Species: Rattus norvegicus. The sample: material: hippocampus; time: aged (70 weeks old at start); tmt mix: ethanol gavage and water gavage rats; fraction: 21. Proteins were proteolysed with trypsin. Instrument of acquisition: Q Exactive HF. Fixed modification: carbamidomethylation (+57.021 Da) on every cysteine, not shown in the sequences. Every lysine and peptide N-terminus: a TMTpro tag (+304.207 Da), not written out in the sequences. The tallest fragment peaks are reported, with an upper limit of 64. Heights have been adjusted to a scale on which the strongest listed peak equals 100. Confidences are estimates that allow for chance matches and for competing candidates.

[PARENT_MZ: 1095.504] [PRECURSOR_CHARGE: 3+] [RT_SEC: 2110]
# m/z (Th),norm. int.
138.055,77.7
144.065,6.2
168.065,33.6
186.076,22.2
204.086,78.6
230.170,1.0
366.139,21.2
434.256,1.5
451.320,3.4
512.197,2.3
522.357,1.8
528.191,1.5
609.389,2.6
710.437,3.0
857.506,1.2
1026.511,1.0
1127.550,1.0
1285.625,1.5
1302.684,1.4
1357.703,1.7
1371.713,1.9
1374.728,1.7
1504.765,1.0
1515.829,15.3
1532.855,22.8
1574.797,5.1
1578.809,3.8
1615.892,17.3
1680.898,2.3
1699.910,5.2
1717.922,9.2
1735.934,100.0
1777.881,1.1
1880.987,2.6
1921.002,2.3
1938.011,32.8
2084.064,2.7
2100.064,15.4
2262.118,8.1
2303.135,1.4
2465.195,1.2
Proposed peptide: EQNFTSAK, glycosylated (about 1752 Da of glycan, composition uncertain)
Estimated confidence: 0.90
Assigned peaks: y1 = 451.320; y2 = 522.357; y3 = 609.389; y4 = 710.437; y5 = 857.506; b1 = 434.256; oxonium HexNAc fragment = 138.055; oxonium HexNAc fragment = 144.065; oxonium HexNAc-2H2O = 168.065; oxonium HexNAc-H2O = 186.076; oxonium HexNAc = 204.086; oxonium HexHexNAc = 366.139; oxonium Hex2HexNAc = 528.191; Y0 = 1532.855; Y1 = 1735.934